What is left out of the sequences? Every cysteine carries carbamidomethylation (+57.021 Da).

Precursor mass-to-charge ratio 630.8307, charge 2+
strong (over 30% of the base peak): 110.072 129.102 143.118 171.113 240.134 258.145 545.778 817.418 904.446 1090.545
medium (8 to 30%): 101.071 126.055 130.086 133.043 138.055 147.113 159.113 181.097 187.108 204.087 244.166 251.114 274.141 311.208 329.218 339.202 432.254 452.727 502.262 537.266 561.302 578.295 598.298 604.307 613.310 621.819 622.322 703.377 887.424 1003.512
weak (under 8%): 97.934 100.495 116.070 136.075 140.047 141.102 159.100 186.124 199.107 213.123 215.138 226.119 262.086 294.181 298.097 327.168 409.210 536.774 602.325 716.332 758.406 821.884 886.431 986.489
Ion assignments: y1-H2O at 129.102, y1-NH3 at 130.086, a2 at 143.118, y1 at 147.113, int(SV-CO) at 159.113, b2 at 171.113, int(SV) at 187.108, b3-H2O at 240.134, b3 at 258.145, int(SVS) at 274.141, b4-H2O at 339.202, y7(2+) at 409.210, y3 at 432.254, y8(2+) at 452.727, y9(2+) at 502.262, y10-H2O(2+) at 536.774, y10-NH3(2+) at 537.266, y10(2+) at 545.778, y4 at 561.302, y11(2+) at 602.325, precursor-H2O(2+) at 621.819, precursor-NH3(2+) at 622.322, y6 at 703.377, y7 at 817.418, y8-H2O at 886.431, y8-NH3 at 887.424, y8 at 904.446, y9-NH3 at 986.489, y9 at 1003.512, y10 at 1090.545
Proposed peptide: GISVSNAAEREK
ID confidence: very strong
Elemental formula: C51H89N17O20 | Organism: Nematostella vectensis | Residues whose order the peaks leave open: R10-E11

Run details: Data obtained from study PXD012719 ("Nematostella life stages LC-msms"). The sample was prepared from Nematostella vectensis. The peptides come from proteins digested with trypsin. MS instrument: Q Exactive | fragmentation: HCD.